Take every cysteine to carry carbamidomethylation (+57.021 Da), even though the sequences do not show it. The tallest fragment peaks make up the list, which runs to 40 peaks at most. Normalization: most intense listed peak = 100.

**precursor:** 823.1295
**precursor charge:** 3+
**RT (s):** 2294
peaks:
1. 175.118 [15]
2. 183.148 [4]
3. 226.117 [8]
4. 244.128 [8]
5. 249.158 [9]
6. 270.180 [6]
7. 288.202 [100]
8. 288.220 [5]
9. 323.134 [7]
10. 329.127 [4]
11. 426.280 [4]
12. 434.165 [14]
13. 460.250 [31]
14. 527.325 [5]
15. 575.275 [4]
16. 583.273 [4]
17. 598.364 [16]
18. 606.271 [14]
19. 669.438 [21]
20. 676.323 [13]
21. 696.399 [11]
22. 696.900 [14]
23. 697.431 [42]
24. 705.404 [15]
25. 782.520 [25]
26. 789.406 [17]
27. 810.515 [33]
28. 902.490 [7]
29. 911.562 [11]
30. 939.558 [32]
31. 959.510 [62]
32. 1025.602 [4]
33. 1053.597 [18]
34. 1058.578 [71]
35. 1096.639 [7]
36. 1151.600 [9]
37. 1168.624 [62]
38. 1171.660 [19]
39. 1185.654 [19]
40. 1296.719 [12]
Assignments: 175.118: y1, 288.202: y2, 460.250: y4, 575.275: y5, 676.323: y6, 789.406: y7, 902.490: y8, 959.510: y9, 1058.578: y10, 1171.660: y11, 426.280: b4, 527.325: b5, 598.364: b6, 697.431: b7, 810.515: b8, 939.558: b9, 1053.597: b10, 1168.624: b11, 1296.719: b12, 705.404: b13^2+, 1151.600: b11-NH3, 696.399: b13-H2O^2+, 669.438: a7, 782.520: a8, 911.562: a9, 1025.602: a10, 244.128: int(DK), 270.180: int(LGV), 696.900: b13-H2O^2+ iso1
Suggested sequence: RLGVTAVIENDKIVGIITDGDIR
Posterior probability: 99%
Lower-ranked matches: none
Modified residues: none
Formula: C107H187N31O35
Theoretical neutral mass: 2466.3806 Da
Error: -5.6 ppm
Intensity explained: 88%
Bonds covered: 18 of 22
Protein: KpsF/GutQ family protein (Fjoh_0282, A5FNA5)
Residues: 230-252
Residues the ladder does not order: R1-V4, G20-D21

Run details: The analysed material came from Flavobacterium johnsoniae UW101. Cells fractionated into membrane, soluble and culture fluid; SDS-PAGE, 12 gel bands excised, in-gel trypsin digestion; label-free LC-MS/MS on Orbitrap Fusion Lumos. The sample: strain: UW101; material: soluble fraction; extract: SDS-PAGE gel bands, trypsin digest. Proteins were proteolysed with trypsin. MS instrument: Orbitrap Fusion Lumos.